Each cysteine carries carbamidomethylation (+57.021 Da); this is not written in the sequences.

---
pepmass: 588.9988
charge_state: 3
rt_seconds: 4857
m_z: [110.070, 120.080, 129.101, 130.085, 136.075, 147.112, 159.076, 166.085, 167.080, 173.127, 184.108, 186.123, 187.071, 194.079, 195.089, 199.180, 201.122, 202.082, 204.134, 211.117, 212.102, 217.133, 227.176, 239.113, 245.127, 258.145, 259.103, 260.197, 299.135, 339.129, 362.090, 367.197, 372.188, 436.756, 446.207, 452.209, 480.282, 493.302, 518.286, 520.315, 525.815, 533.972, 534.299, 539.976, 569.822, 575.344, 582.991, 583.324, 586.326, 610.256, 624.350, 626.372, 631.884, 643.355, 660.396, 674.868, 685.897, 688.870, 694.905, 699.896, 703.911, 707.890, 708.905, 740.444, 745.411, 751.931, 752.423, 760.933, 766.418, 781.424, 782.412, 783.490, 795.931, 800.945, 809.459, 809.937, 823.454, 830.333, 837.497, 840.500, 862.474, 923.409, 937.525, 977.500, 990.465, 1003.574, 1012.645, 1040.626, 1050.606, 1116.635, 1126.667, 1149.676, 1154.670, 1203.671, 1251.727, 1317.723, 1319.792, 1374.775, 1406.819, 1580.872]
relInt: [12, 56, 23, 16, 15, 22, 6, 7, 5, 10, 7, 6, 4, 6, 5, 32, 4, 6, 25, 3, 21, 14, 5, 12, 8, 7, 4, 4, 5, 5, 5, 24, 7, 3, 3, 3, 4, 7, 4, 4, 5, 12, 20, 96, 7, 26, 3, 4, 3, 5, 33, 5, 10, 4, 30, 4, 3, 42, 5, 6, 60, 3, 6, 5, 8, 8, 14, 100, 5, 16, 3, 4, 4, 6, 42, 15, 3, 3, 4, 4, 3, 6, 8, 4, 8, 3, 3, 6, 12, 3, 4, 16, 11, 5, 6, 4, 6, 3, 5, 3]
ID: FPNSGIVLRPGFIYGK
Confidence: 0.99
Could also be: nothing close
Modifications: none | Elemental formula: C85H129N21O20 | Precursor error: +1.3 ppm | Matched intensity: 65% | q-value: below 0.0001 | Species: Pisum sativum | Order not fixed by the main ion series: P10-G11
Ions assigned:
| m/z | ion |
|---|---|
| 120.080 | imm F |
| 129.101 | y1-H2O |
| 130.085 | y1-NH3 |
| 136.075 | imm Y |
| 147.112 | y1 |
| 184.108 | internal PN-CO |
| 186.123 | y2-H2O |
| 202.082 | internal NS |
| 204.134 | y2 |
| 212.102 | internal PN |
| 217.133 | a2 |
| 245.127 | b2 |
| 258.145 | internal SGI |
| 259.103 | internal NSG |
| 299.135 | internal PNS |
| 367.197 | y3 |
| 372.188 | internal NSGI |
| 446.207 | b4 |
| 480.282 | y4 |
| 539.976 | y15+++ |
| 569.822 | b11++ |
| 575.344 | y10++ |
| 582.991 | precursor-H2O+++ |
| 583.324 | precursor-NH3+++ |
| 631.884 | y11++ |
| 643.355 | b12++ |
| 660.396 | y12++ |
| 694.905 | y13-H2O++ |
| 699.896 | b13++ |
| 703.911 | y13++ |
| 751.931 | y14-H2O++ |
| 752.423 | y14-NH3++ |
| 760.933 | y14++ |
| 781.424 | y7 |
| 809.459 | y15++ |
| 809.937 | b15++ |
| 937.525 | y8 |
| 1050.606 | y9 |
| 1149.676 | y10 |
| 1319.792 | y12 |
| 1406.819 | y13 |

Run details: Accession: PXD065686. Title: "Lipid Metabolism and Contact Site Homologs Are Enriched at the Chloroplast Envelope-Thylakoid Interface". The analysed material came from Lathyrus oleraceus. Sample conditions: material: chloroplast membrane fraction; extract: sucrose gradient membrane fraction, in-gel tryptic digest. Protease for the digest: trypsin. Mass spectrometer: Orbitrap Eclipse.